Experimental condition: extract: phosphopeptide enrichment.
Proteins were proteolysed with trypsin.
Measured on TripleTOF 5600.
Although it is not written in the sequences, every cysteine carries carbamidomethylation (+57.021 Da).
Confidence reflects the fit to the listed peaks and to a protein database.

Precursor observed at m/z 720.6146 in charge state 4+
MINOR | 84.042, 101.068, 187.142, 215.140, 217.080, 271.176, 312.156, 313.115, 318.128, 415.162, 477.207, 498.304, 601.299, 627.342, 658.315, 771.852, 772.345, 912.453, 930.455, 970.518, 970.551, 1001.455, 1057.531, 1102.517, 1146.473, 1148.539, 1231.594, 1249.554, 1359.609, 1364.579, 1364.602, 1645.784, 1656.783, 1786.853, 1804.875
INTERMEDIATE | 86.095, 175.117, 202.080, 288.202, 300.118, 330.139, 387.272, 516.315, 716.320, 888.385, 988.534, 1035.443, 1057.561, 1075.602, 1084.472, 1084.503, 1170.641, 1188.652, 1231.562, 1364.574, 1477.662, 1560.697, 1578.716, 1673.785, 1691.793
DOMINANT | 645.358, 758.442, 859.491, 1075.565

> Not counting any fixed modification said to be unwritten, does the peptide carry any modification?
The answer is no.

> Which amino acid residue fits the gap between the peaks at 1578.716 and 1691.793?
Here the gap is 113.077, a match for leucine or isoleucine (L/I) with its residue mass of 113.084.

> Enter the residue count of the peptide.
It has 25 residues.

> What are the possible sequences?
{"SNQFGDTRIDDDLTLLSETLEEVLR": 0.99}

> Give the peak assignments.
86.095,Imm-L/I
175.117,y1
202.080,b2
215.140,internal LT
271.176,y2-NH3
288.202,y2
300.118,internal SET-H2O
313.115,b3-NH3
318.128,internal SET
330.139,b3
387.272,y3
477.207,b4
498.304,y4-H2O
516.315,y4
627.342,y5-H2O
645.358,y5
758.442,y6
859.491,y7
970.518,y8-H2O
988.534,y8
1057.561,y9-H2O
1075.565,y9
1170.641,y10-H2O
1188.652,y10
1249.554,b11
1364.574,b12
1477.662,b13
1560.697,b14-H2O
1578.716,b14
1673.785,b15-H2O
1691.793,b15
1786.853,b16-H2O
1804.875,b16

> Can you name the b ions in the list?
b2, b3, b4, b11, b12, b13, b14, b15 and b16.

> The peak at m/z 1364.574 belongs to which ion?
Peak at m/z 1364.574, assigned b12: the first 12 residues (SNQFGDTRIDDD), charge 1+.

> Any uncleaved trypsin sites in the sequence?
1 missed, following R8.